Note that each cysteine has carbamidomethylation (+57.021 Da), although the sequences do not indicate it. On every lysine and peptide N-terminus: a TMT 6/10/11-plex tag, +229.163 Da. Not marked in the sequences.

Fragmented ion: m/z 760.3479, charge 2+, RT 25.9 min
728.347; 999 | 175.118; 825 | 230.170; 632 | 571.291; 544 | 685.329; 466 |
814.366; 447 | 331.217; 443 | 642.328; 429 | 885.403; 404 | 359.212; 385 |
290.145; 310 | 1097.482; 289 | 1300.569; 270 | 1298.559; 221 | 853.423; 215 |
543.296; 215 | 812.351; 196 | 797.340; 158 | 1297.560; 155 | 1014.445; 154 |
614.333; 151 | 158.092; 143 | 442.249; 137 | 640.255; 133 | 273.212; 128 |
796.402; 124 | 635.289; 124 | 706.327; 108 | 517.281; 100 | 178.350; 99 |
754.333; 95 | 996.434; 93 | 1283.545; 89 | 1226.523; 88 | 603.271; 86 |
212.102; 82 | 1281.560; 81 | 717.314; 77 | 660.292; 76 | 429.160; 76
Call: EM[Oxidation]EAPGGPSEDR [high, 99%]
Matched intensity: 75% | Bond coverage: 9 of 11 | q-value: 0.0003 | Organism: Homo sapiens | Residues whose order the peaks leave open: P8-E10
Peak labels: 728.347 (prec-CH4SO++), 175.118 (y1), 230.170 (cleaved tag), 571.291 (b3-CH4SO), 814.366 (y8), 331.217 (a1), 642.328 (b4-CH4SO), 885.403 (y9), 359.212 (b1), 290.145 (y2), 1097.482 (y11-CH4SO), 853.423 (b7-CH4SO), 797.340 (y8-NH3), 1014.445 (y10), 158.092 (y1-NH3), 442.249 (b2-CH4SO), 796.402 (b6-CH4SO), 635.289 (b3), 706.327 (b4), 996.434 (y10-H2O), 603.271 (y5), 212.102 (internal-PGG), 717.314 (y7), 660.292 (y6), 429.160 (internal-PSED)

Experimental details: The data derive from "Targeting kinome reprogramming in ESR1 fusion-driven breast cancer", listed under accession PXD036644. Species in the dataset: Homo sapiens and Mus musculus. Sample details: material: patient-derived xenograft tumor; clinical group: ER-positive breast cancer; fraction: 04. The proteins had been digested by trypsin. The instrument in this experiment was LTQ Orbitrap; ions were fragmented by HCD.